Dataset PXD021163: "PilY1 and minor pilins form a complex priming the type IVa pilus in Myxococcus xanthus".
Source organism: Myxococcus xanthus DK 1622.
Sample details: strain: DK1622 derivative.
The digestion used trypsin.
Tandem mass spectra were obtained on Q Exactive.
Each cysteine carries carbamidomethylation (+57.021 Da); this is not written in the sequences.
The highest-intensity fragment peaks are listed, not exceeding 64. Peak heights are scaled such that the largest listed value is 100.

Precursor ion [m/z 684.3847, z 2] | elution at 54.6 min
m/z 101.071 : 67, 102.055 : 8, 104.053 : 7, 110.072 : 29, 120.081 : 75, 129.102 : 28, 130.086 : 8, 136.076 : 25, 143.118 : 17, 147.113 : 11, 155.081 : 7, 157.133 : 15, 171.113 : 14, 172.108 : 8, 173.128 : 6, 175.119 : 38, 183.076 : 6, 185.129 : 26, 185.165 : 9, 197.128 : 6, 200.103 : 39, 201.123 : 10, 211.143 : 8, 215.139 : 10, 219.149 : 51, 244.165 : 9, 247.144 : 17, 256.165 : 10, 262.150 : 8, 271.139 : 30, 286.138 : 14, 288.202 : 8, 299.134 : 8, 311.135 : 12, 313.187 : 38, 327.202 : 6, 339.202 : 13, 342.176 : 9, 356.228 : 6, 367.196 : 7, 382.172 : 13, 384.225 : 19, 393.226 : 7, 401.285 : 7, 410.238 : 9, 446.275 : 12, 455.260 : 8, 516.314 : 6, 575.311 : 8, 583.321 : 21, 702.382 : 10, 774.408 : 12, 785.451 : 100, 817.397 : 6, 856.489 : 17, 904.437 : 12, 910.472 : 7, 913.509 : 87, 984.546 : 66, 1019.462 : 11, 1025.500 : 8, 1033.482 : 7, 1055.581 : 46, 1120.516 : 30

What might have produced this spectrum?
LAQAAGAPLEALSR
Est. probability: 99%

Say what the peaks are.
m/z 101.071: imm Q
m/z 102.055: imm E
m/z 157.133: a2
m/z 172.108: int AQ-CO
m/z 173.128: int LS-CO
m/z 175.119: y1
m/z 185.129: b2
m/z 200.103: int AQ
m/z 201.123: int LS
m/z 211.143: int PL
m/z 262.150: y2
m/z 271.139: int AQA
m/z 313.187: b3
m/z 339.202: int GAPL
m/z 342.176: int AQAA
m/z 356.228: a4
m/z 367.196: b4-NH3
m/z 384.225: b4
m/z 393.226: y7^2
m/z 446.275: y4
m/z 455.260: b5
m/z 575.311: y5
m/z 583.321: b7
m/z 785.451: y7
m/z 856.489: y8
m/z 913.509: y9
m/z 984.546: y10
m/z 1055.581: y11
Apparently also in the isolation window: FVTDSDADDILR (2+), giving b2 247.144, y2 288.202, y3 401.285, y4 516.314, y6 702.382, y8 904.437, y9 1019.462, y10 1120.516